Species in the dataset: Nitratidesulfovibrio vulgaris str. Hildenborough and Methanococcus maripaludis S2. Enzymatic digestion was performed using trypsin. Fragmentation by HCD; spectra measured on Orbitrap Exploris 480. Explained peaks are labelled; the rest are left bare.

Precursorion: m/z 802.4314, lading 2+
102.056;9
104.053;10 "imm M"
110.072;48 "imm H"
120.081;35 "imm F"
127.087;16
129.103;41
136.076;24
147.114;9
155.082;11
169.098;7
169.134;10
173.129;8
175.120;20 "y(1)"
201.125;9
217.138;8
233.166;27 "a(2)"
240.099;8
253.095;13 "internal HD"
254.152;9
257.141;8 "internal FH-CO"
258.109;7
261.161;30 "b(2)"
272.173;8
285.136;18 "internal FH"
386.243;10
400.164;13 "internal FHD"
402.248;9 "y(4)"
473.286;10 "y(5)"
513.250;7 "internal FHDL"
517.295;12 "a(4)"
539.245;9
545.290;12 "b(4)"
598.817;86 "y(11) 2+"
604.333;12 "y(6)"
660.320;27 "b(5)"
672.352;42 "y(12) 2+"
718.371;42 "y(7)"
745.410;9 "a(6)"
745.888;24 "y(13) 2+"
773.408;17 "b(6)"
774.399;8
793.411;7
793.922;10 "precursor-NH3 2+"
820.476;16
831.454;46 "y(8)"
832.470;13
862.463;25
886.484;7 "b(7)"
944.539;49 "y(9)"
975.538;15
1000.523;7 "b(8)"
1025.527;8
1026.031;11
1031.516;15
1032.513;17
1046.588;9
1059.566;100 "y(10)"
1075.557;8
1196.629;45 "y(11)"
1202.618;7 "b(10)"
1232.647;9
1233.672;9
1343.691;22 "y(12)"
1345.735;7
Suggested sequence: IFFHDLLNMAGGLR - confident, 99%
Formula: C74H114N20O18S
Calculated monoisotopic mass: 1602.8341 Da
Error: +8.8 ppm
From protein: histidine kinase (DVU_0932, Q72DJ7)
Protein positions: 169-182
Protein's organism: Nitratidesulfovibrio vulgaris
Probable second peptide in the scan: EQLDAAIGWALYPR (2+), giving 258.109 = b(2), 272.173 = y(2), 862.463 = y(7), 1046.588 = y(9), 1232.647 = y(11), 1345.735 = y(12)